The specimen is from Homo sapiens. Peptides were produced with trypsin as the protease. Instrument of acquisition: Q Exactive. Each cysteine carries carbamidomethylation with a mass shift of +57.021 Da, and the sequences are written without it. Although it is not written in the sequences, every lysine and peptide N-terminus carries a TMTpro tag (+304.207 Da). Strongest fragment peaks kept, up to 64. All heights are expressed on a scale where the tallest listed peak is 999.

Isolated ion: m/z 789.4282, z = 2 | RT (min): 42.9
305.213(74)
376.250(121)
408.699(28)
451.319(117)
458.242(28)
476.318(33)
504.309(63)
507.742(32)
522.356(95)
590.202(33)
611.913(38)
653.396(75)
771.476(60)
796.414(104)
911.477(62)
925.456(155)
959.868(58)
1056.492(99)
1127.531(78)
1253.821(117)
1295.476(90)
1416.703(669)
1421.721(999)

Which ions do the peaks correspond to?
m/z 451.319: y1 +K
m/z 522.356: y2 +A
m/z 653.396: y3 +M
m/z 911.477: y5 +EE
m/z 376.250: b1 +A
m/z 504.309: b2 +Q
m/z 796.414: b4 +YE
m/z 925.456: b5 +E
m/z 1056.492: b6 +M
m/z 1127.531: b7 +A
m/z 476.318: a2
m/z 305.213: tag ion

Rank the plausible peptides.
1. AQYEEMAK (confident, 99%)